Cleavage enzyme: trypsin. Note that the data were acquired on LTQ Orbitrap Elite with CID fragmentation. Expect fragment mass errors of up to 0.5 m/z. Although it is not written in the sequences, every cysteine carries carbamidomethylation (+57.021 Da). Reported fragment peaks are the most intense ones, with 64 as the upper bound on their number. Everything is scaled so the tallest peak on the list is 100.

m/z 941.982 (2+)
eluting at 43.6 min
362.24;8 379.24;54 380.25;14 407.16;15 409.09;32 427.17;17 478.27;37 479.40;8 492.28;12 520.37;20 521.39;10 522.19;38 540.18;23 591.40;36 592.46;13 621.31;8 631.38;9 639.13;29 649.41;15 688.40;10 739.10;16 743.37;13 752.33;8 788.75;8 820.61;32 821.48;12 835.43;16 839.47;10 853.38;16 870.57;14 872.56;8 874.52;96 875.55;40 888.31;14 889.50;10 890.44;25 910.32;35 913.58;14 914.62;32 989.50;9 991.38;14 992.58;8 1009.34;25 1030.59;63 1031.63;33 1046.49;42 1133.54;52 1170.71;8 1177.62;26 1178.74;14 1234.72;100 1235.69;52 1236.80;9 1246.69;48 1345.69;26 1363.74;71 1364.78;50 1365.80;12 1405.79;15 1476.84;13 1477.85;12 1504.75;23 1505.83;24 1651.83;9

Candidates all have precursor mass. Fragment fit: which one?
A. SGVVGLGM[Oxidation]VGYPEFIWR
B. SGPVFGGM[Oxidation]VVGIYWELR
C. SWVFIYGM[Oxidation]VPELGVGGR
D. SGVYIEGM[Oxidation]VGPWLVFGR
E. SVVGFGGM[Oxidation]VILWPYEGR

Pick D, SGVYIEGM[Oxidation]VGPWLVFGR.

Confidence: 98%
Peak annotations: 362.24 y3-NH3, 379.24 y3, 380.25 y3 iso1, 407.16 b4, 478.27 y4, 479.40 y4 iso1, 492.28 a5, 520.37 b5, 591.40 y5, 592.46 y5 iso1, 621.31 a6, 631.38 b6-H2O, 649.41 b6, 688.40 b7-H2O, 739.10 y13++, 820.61 y14++, 835.43 b8-H2O, 853.38 b8, 874.52 y7, 875.55 y7 iso1, 1030.59 y9, 1031.63 y9 iso1, 1177.62 y10, 1178.74 y10 iso1, 1234.72 y11, 1235.69 y11 iso1, 1345.69 y12-H2O, 1363.74 y12, 1364.78 y12 iso1, 1405.79 b13, 1476.84 y13, 1477.85 y13 iso1, 1504.75 b14, 1505.83 b14 iso1, 1651.83 b15